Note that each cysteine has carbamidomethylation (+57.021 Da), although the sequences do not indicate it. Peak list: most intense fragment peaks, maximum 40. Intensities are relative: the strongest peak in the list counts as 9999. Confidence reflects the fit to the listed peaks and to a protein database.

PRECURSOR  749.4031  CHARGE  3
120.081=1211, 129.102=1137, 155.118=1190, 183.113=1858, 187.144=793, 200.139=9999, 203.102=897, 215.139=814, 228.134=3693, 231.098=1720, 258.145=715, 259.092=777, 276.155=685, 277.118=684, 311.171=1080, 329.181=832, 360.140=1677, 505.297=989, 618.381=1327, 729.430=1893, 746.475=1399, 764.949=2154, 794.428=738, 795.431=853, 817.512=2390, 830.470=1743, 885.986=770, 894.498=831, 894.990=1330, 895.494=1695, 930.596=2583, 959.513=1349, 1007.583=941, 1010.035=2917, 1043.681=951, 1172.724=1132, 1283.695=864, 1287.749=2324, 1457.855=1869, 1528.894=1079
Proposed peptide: NLTEEMAGLDEIIAKLTKEK (99%)
Calculated monoisotopic mass: 2245.1875 Da
Precursor error: -0.0 ppm
Matched intensity: 86%
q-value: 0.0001
Measured neutral mass: 2245.187 Da
Order not fixed by the main ion series: N1-L2, G8-L9, T17-K18, E19-K20
What each peak is: 200.139: a2, 228.134: b2, 1010.035: y18^2+, 930.596: y8, 817.512: y7, 1287.749: y11, 764.949: y14^2+, 729.430: y13^2+, 1457.855: y13, 830.470: y15^2+, 231.098: int(TE), 895.494: y16^2+ isotope, 360.140: int(TEE), 746.475: y6, 959.513: y17^2+, 894.990: y16^2+, 618.381: y5, 129.102: y1-H2O, 1172.724: y10, 311.171: b3-H2O, 1528.894: y14, 505.297: y4, 1043.681: y9, 203.102: int(TE-CO), 329.181: b3, 215.139: int(LT), 187.144: int(LT-CO), 259.092: int(EE), 885.986: y16-H2O^2+, 258.145: y2-H2O, 276.155: y2

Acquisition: The material is from Homo sapiens. Sample conditions: material: right atrium biopsy; clinical group: mitral valve regurgitation; fraction: 5. Digestion of the proteins employed trypsin. Run on Q Exactive, fragmented with HCD.